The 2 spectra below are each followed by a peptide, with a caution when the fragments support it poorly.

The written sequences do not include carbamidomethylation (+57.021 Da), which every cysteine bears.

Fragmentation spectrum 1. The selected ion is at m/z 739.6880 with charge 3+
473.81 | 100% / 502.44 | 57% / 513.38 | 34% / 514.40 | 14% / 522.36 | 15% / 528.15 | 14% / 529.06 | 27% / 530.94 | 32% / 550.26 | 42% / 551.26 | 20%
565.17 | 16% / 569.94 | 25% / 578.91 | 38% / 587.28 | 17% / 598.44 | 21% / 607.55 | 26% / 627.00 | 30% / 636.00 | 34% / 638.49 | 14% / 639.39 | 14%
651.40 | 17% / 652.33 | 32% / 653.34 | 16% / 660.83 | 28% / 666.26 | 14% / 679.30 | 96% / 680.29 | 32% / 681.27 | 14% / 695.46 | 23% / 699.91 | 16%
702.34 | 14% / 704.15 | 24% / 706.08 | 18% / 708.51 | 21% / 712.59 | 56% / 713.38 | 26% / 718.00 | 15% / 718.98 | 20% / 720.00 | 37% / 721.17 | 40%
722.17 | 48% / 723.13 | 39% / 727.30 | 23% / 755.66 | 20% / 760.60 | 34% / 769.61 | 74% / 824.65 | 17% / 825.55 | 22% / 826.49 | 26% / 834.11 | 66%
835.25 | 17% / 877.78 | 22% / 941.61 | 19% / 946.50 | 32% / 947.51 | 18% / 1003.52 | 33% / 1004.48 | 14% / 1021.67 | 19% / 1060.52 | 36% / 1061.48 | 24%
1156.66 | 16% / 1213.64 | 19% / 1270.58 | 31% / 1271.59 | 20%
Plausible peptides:
* TAIHTAATEM[Oxidation]LGGPGIESQCR with an M+1 precursor, 99%
Theoretical neutral mass: 2215.0362 Da
Matched intensity: 59%
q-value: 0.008
Protein match: Hydroxysteroid dehydrogenase-like protein 2 (HSDL2, A0A0D9RIT0)
Location: 199-219
Peak labels:
473.81 | 100% (y8^2) / 502.44 | 57% (y9^2) / 513.38 | 34% (unassigned) / 514.40 | 14% (unassigned) / 522.36 | 15% (unassigned) / 528.15 | 14% (unassigned) / 529.06 | 27% (unassigned) / 530.94 | 32% (y10^2) / 550.26 | 42% (y4) / 551.26 | 20% (y4 iso1)
565.17 | 16% (unassigned) / 569.94 | 25% (b11-H2O^2) / 578.91 | 38% (b11^2) / 587.28 | 17% (y11^2) / 598.44 | 21% (b12-H2O^2) / 607.55 | 26% (b12^2) / 627.00 | 30% (b13-H2O^2) / 636.00 | 34% (b13^2) / 638.49 | 14% (unassigned) / 639.39 | 14% (unassigned)
651.40 | 17% (unassigned) / 652.33 | 32% (unassigned) / 653.34 | 16% (unassigned) / 660.83 | 28% (y12^2) / 666.26 | 14% (unassigned) / 679.30 | 96% (y5) / 680.29 | 32% (y5 iso1) / 681.27 | 14% (unassigned) / 695.46 | 23% (unassigned) / 699.91 | 16% (unassigned)
702.34 | 14% (unassigned) / 704.15 | 24% (unassigned) / 706.08 | 18% (unassigned) / 708.51 | 21% (unassigned) / 712.59 | 56% (unassigned) / 713.38 | 26% (unassigned) / 718.00 | 15% (unassigned) / 718.98 | 20% (unassigned) / 720.00 | 37% (unassigned) / 721.17 | 40% (unassigned)
722.17 | 48% (unassigned) / 723.13 | 39% (unassigned) / 727.30 | 23% (unassigned) / 755.66 | 20% (unassigned) / 760.60 | 34% (b16-H2O^2) / 769.61 | 74% (b16^2) / 824.65 | 17% (unassigned) / 825.55 | 22% (unassigned) / 826.49 | 26% (unassigned) / 834.11 | 66% (b17^2)
835.25 | 17% (unassigned) / 877.78 | 22% (b18^2) / 941.61 | 19% (b19^2) / 946.50 | 32% (y8) / 947.51 | 18% (y8 iso1) / 1003.52 | 33% (y9) / 1004.48 | 14% (y9 iso1) / 1021.67 | 19% (b20^2) / 1060.52 | 36% (y10) / 1061.48 | 24% (y10 iso1)
1156.66 | 16% (b11) / 1213.64 | 19% (b12) / 1270.58 | 31% (b13) / 1271.59 | 20% (b13 iso1)

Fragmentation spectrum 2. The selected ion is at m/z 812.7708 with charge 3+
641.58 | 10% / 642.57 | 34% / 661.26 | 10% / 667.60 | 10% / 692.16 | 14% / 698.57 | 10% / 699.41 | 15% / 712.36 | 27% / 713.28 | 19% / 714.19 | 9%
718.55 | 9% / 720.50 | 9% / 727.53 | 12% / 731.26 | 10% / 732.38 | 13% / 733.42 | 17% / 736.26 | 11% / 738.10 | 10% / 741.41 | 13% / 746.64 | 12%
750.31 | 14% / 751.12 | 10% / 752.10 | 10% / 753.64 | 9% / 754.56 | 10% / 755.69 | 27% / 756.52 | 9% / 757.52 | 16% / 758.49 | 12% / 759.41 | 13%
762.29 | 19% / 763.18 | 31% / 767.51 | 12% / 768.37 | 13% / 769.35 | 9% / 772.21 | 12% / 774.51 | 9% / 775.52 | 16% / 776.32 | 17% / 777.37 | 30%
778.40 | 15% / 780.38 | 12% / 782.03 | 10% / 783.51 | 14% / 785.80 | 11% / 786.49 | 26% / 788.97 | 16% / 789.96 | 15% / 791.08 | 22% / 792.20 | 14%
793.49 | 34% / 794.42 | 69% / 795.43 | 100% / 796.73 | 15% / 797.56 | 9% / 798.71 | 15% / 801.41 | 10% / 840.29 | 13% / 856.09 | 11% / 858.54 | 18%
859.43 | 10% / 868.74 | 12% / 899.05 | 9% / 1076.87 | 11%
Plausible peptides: no peptide assigned

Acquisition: The sample was obtained from Chlorocebus aethiops. A tag-free affinity method uses the G-protein alpha C-terminal peptide coupled to a resin to purify active GPCRs such as rhodopsin and the beta2 adrenergic receptor. Purified beta2AR-1D4 fractions were run on a gel, and two gel bands (the receptor band and a 75 kDa band) were excised and identified by mass spectrometry. Conditions of this sample: material: affinity-purified beta2 adrenergic receptor fractions, gel band; treatment: Galpha C-terminal peptide affinity purification. The enzyme used for digestion was trypsin. Fragmentation was carried out by CID, with Orbitrap Fusion as the instrument. Fragment tolerance: 0.5 m/z.